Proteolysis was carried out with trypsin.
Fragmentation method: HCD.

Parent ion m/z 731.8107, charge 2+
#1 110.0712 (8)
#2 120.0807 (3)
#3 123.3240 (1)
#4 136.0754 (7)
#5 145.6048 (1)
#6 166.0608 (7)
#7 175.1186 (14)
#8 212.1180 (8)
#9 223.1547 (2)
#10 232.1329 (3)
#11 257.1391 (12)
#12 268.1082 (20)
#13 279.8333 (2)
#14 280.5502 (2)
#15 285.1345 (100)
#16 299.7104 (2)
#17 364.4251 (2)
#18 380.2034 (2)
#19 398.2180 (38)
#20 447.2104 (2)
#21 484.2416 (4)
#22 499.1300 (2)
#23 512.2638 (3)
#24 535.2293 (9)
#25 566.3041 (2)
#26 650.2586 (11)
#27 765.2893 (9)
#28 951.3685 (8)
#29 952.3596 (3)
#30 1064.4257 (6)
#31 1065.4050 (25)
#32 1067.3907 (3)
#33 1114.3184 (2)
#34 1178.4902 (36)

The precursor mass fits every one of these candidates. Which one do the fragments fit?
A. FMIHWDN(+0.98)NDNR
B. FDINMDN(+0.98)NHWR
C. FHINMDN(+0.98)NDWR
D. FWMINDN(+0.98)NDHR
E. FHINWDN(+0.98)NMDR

Option E: FHINWDN(+0.98)NMDR. Count the b and y ions that match: 1 for A, 1 for B, 7 for C, 1 for D and 10 for E.

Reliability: very high
Assignments:
| m/z | ion |
|---|---|
| 110.0712 | H immonium |
| 120.0807 | F immonium |
| 175.1186 | y1 |
| 257.1391 | a2 |
| 285.1345 | b2 |
| 380.2034 | b3-H2O |
| 398.2180 | b3 |
| 512.2638 | b4 |
| 535.2293 | y4 |
| 650.2586 | y5 |
| 765.2893 | y6 |
| 951.3685 | y7 |
| 1065.4050 | y8 |
| 1178.4902 | y9 |